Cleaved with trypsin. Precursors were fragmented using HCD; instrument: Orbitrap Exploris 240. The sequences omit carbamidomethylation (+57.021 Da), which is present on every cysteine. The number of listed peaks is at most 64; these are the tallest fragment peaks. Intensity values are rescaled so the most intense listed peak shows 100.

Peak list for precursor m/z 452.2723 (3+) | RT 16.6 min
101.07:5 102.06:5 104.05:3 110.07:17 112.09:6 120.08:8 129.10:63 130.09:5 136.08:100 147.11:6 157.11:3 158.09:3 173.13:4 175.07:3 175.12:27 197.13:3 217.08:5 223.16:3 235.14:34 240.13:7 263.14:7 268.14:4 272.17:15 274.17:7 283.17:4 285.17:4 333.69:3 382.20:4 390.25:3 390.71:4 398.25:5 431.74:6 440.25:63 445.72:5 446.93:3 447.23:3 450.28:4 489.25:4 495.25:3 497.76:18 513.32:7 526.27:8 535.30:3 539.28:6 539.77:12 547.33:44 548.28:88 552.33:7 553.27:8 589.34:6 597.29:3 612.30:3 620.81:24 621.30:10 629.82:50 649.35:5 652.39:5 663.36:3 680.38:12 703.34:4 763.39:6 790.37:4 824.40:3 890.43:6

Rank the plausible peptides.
{"QRLPGQKPFKR": "99%"}

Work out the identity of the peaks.
y4 547.33 | y1 175.12 | b6 680.38 | imm. F 120.08 | b5 552.33 | y4++ 274.17 | imm. R-NH3 112.09 | b3 398.25 | a1 101.07 | a6 652.39 | b2-NH3 268.14 | y3 450.28 | b2 285.17 | b6-NH3 663.36 | b5-NH3 535.30 | y1-H2O 157.11 | y1-NH3 158.09

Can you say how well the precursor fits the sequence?
The deviation from the calculated m/z of 452.2737 is -3.1 ppm.